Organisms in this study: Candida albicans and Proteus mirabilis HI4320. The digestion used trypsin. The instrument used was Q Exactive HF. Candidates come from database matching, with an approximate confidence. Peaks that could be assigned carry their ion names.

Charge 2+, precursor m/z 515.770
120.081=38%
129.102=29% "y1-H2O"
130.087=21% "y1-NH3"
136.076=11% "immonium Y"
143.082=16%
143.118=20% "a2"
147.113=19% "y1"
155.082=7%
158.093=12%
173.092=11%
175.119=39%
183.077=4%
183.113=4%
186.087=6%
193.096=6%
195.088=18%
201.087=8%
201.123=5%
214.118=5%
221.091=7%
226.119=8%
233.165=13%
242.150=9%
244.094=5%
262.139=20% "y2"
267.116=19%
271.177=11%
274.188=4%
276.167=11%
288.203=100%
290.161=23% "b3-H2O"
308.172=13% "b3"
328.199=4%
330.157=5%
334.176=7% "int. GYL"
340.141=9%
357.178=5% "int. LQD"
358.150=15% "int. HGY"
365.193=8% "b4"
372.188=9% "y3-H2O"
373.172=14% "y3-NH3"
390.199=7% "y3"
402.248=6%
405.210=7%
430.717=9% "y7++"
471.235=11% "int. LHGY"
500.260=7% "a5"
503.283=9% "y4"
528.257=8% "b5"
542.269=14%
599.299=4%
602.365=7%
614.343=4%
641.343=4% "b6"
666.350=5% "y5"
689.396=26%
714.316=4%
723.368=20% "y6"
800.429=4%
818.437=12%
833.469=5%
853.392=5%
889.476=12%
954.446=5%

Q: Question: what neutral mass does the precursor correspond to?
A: The neutral mass is 1029.525 Da, from (m/z − 1.00728) × 2.

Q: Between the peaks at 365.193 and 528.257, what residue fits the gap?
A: The spacing comes out at 163.064. That corresponds to tyrosine (Y), residue mass 163.063.

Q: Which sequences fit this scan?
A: GLHGYLQDK (very strong)
Probable second peptide in the scan: AAAESSIQVR [z=2] - b2 143.08, y1 175.12, b3 214.12, y2 274.19, y3 402.25, y5 602.37, y6 689.40, y7 818.44, y8 889.48